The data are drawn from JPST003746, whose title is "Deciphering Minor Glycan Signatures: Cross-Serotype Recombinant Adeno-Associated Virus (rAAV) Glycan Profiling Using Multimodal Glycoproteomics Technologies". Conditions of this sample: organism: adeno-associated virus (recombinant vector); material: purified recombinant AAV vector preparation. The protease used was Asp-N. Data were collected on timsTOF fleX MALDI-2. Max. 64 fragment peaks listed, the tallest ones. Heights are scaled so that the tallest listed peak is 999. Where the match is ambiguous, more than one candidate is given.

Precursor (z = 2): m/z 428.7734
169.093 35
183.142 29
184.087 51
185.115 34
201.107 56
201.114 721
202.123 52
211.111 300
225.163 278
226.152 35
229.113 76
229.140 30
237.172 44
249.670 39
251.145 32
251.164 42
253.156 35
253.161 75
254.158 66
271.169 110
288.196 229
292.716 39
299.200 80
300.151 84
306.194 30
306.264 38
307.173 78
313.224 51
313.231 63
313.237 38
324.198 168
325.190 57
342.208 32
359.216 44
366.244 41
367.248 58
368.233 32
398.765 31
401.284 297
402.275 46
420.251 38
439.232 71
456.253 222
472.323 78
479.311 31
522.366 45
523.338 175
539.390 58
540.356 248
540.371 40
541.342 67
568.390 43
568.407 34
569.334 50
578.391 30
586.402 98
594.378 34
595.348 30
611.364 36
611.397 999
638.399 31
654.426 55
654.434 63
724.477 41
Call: DLARLLR [0.45]
Neutral mass: 855.532 Da
Marked peaks: 211.111 is b2-18 | 300.151 is b3 | 401.284 is y3 | 420.251 is precursor-17^2+ | 439.232 is b4-17 | 456.253 is b4 | 540.356 is y4-17 | 541.342 is a5 | 569.334 is b5 | 611.397 is y5-17 | 724.477 is y6-17